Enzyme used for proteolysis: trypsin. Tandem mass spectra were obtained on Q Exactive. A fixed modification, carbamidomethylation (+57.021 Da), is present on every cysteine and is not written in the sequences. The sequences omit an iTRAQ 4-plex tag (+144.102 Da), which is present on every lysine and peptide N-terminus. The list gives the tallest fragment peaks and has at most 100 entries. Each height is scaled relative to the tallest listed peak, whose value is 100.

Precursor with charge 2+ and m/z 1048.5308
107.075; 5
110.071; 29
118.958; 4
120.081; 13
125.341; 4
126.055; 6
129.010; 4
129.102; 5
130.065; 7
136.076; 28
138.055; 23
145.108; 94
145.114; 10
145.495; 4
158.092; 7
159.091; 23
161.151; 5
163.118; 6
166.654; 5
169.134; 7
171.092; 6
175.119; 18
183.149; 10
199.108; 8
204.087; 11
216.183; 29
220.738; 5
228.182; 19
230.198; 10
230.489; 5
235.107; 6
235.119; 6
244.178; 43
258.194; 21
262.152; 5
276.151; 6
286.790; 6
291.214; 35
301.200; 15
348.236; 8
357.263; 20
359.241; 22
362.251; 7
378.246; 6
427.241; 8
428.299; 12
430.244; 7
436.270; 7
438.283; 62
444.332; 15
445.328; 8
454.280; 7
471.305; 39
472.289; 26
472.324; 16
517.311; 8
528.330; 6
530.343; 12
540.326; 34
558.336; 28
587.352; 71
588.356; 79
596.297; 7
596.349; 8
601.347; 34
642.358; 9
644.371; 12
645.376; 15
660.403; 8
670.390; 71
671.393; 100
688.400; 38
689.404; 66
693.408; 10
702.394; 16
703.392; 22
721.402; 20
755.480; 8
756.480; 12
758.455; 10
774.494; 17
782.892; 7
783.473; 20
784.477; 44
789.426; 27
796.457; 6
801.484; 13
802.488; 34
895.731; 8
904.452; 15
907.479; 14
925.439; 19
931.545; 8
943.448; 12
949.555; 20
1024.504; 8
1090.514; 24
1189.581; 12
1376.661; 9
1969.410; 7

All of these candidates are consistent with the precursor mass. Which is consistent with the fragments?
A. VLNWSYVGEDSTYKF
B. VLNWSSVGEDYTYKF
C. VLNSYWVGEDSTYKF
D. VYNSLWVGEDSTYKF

C, sequence VLNSYWVGEDSTYKF.

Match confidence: 0.99
Identified fragments: 120.081 (immonium F), 136.076 (immonium Y), 145.108 (whole tag), 159.091 (immonium W), 216.183 (a(1)), 244.178 (b(1)), 357.263 (b(2)), 438.283 (y(2)), 454.280 (b(3)-NH3), 471.305 (b(3)), 530.343 (a(4)), 540.326 (b(4)-H2O), 558.336 (b(4)), 601.347 (y(3)), 693.408 (a(5)), 702.394 (y(4)), 703.392 (b(5)-H2O), 721.402 (b(5)), 789.426 (y(5)), 904.452 (y(6)), 907.479 (b(6)), 1090.514 (y(8)), 1189.581 (y(9)), 1376.661 (b(11)-H2O)